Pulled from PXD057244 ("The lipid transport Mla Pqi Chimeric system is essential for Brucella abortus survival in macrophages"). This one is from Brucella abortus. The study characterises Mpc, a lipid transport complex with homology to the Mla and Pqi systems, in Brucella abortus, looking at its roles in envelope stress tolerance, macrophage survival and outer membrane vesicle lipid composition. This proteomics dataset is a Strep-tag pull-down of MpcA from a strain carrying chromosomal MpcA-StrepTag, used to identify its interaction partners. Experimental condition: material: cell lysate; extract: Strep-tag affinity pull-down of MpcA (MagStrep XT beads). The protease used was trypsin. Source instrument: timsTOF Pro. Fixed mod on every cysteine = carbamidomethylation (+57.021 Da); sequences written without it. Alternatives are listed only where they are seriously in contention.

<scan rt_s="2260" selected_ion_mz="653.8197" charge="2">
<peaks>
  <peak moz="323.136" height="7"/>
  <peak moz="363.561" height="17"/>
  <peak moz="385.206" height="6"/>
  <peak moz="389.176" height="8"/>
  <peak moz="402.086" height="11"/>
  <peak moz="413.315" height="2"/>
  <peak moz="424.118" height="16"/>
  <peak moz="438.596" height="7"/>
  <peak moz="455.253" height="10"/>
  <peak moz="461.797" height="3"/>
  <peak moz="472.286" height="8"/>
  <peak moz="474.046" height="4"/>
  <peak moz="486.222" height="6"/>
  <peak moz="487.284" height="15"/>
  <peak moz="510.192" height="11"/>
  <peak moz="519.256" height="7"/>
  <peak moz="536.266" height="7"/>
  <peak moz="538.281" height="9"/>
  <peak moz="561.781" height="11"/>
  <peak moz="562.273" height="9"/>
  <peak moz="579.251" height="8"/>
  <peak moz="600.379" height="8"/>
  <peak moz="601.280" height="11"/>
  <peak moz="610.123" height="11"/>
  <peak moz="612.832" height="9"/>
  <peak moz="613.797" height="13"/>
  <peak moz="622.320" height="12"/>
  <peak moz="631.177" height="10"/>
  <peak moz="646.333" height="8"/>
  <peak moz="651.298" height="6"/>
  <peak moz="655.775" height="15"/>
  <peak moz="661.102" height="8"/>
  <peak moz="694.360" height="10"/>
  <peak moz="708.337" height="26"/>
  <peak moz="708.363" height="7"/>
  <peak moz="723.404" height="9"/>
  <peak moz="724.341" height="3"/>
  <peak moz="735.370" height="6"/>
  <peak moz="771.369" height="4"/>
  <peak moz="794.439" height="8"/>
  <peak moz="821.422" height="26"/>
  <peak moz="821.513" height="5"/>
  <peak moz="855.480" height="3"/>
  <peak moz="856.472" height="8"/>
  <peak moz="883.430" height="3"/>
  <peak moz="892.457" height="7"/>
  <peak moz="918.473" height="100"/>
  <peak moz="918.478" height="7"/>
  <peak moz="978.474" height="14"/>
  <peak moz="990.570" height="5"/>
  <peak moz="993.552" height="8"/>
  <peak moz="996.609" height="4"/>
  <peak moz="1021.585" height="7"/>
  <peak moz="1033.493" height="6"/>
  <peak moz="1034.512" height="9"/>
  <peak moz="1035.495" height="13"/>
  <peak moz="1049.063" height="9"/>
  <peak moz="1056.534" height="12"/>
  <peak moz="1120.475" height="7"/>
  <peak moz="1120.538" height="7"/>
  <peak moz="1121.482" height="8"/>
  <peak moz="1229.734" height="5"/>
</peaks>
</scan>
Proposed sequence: SVSDPLGDM[Oxidation]LTR (good)
Precursor mass error: +1.1 ppm
Share of listed intensity explained: 31%
Cleavages seen: 5 of 11
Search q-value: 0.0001
From protein: Small ribosomal subunit protein uS8 (rpsH, Q57CS2)
Taxon: Brucella abortus
Order not fixed by the main ion series: S1-V2, G7-R12
Peak assignments: {"472.286": "y_4-CH4SO", "486.222": "b_5", "519.256": "y_4-NH3", "708.337": "y_6", "821.422": "y_7", "918.473": "y_8", "1033.493": "y_9", "1056.534": "y_10-CH4SO", "1120.538": "y_10"}